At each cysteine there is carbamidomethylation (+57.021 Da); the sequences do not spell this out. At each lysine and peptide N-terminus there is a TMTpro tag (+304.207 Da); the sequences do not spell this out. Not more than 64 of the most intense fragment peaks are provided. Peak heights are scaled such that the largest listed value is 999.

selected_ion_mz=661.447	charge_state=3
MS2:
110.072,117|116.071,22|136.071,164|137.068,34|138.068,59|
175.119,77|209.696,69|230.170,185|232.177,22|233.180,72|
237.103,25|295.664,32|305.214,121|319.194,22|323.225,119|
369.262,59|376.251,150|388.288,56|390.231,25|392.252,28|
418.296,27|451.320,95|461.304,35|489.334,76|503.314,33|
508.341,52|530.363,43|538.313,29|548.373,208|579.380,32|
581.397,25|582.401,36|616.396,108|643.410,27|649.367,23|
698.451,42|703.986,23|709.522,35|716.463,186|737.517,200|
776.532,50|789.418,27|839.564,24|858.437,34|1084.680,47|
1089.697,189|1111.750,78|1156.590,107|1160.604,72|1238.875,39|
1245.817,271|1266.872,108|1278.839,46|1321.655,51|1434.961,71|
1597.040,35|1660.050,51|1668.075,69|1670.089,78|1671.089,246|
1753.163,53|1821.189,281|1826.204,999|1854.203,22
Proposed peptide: KPKPAPK (confidence 80%)
Observed mass: 1981.319 Da
Annotation: {"305.21": "cleaved tag", "369.26": "b1²⁺", "451.32": "y1", "530.36": "y2-H2O", "548.37": "y2", "698.45": "y4-H2O", "709.52": "a1", "716.46": "y4", "737.52": "b1", "1238.88": "a3", "1245.82": "y6", "1266.87": "b3", "1434.96": "b5"}

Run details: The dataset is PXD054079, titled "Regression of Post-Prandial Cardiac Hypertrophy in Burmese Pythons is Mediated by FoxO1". This sample is of Python bivittatus origin. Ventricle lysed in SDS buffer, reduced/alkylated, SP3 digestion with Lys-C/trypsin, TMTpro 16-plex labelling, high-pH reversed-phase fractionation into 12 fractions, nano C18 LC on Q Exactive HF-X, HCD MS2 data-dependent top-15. The sample: material: heart ventricle tissue; mixed: pooled feeding timepoints (TMT multiplex). Proteins were cut into peptides with trypsin. Which instrument? Q Exactive HF-X. Fragments with a clear isotope pattern were recalculated as singly charged ions.